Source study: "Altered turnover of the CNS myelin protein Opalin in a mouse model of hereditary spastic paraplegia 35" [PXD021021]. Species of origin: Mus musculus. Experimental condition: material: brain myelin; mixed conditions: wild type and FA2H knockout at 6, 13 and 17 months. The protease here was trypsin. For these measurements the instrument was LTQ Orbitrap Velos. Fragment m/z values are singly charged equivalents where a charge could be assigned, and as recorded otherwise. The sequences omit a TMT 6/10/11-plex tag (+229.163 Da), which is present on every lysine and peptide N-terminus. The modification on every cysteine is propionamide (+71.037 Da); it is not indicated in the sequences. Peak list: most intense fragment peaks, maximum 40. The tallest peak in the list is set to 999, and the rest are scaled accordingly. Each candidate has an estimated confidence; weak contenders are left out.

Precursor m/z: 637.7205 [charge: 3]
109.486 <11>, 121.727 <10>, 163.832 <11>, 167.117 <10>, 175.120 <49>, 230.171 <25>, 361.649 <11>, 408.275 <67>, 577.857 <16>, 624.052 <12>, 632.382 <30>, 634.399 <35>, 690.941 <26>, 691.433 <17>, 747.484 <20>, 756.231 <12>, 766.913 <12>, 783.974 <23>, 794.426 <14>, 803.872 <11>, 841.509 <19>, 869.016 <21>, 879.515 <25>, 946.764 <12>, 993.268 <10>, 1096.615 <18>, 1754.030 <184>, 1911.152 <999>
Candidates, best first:
1) DLKPQNLLINER | near certain
Modified residues: only the fixed ones | Molecular formula: C79[13C]8H149N21[15N]2O24 | Theoretical neutral mass: 1910.1355 Da | Precursor error: +2.2 ppm | Explained intensity: 76% | Cleavages seen: 7 of 11 | Precursor neutral mass: 1910.140 Da | Order not shown by the fragments: L2-K3, P4-N6, N10-E11
Peak labels: 175.120 (y1); 1096.615 (y9); 783.974 (y11^2); 408.275 (b3^2); 577.857 (b6^2); 634.399 (b7^2); 690.941 (b8^2); 747.484 (b9^2); 869.016 (b11^2); 1911.152 (precursor); 230.171 (whole tag)